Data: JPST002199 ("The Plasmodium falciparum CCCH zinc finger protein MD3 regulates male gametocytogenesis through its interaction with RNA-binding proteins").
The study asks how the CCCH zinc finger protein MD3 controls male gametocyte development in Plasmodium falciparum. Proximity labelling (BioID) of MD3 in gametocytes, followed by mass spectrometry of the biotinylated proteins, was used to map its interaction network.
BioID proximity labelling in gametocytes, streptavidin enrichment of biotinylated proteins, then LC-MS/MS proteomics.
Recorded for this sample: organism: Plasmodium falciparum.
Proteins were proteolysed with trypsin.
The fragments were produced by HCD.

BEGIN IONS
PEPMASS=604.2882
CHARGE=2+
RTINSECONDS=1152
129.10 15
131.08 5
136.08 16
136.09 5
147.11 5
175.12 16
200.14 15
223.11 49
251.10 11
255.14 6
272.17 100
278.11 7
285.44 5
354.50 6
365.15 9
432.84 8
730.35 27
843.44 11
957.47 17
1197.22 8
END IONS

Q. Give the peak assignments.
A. y1 +R = 175.12, y2 +P = 272.17, y6 = 730.35, y7 +I = 843.44, y8 +N = 957.47, b2 +SY = 251.10, b3 +N = 365.15, y2-NH3 = 255.14, a2 = 223.11, int YN = 278.11, imm Y = 136.08

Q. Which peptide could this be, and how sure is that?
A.
1. SYNITQNDPR	99%

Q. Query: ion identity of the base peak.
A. m/z 272.17 is due to y2, that is, the last 2 residues (PR), charge 1+.